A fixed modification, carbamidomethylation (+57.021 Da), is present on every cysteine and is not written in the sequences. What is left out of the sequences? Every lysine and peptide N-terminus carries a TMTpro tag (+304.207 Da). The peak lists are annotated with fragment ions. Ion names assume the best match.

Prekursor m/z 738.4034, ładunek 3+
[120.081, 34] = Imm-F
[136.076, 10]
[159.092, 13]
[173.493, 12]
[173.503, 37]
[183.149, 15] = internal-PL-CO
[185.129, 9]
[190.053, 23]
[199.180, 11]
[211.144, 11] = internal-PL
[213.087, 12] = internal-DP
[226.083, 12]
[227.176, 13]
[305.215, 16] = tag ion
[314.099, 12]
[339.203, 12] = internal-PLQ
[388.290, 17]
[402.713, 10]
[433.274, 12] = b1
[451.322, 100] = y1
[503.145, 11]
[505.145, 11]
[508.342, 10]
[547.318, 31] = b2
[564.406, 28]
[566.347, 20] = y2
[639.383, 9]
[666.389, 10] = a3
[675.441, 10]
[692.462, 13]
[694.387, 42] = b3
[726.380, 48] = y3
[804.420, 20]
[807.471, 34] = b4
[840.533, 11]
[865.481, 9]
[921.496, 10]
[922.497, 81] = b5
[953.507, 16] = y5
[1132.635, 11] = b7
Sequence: QNFIDPLQNLCDK
ID confidence: near certain, 99%
Elemental formula: C85[13C]14H159N21[15N]4O29S
Calculated monoisotopic mass: 2212.1807 Da
Error: +3.4 ppm
Explained intensity: 61%
Cleavages seen: 10 of 12
From protein: Endophilin-A2 (Sh3gl1, Q62419)
Location: 137-149
Organism: Mus musculus
Residues whose order the peaks leave open: P6-L7, N9-L10

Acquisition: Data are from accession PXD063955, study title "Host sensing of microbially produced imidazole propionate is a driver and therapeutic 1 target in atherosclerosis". Species of origin: Mus musculus. The digesting enzyme was trypsin. Data were collected with HCD fragmentation on Orbitrap Fusion.